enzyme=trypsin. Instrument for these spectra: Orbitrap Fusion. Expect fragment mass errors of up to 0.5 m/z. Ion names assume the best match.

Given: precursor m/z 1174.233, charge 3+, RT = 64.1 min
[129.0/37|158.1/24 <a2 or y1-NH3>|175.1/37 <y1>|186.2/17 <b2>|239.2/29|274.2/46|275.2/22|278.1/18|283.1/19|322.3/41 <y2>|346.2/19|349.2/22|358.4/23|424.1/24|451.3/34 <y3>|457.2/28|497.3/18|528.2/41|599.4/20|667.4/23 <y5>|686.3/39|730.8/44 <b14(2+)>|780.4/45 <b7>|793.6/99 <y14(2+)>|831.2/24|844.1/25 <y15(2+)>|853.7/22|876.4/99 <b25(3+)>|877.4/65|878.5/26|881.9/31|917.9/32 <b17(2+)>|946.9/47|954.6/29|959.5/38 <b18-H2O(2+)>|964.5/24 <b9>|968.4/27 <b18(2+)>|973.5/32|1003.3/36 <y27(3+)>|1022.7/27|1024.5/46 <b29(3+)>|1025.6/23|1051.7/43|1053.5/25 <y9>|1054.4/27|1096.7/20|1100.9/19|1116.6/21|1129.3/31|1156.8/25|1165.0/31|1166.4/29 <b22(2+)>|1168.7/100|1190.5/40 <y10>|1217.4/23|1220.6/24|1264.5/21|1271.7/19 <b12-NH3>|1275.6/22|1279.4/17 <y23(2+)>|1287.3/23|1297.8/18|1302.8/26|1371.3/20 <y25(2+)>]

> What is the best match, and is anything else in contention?
NAQEAHEAIRPAGDVFQTPGQLHSALDTDEFR 99%

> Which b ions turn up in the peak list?
b2, b7, b9, b14, b17, b18, b22, b25 and b29.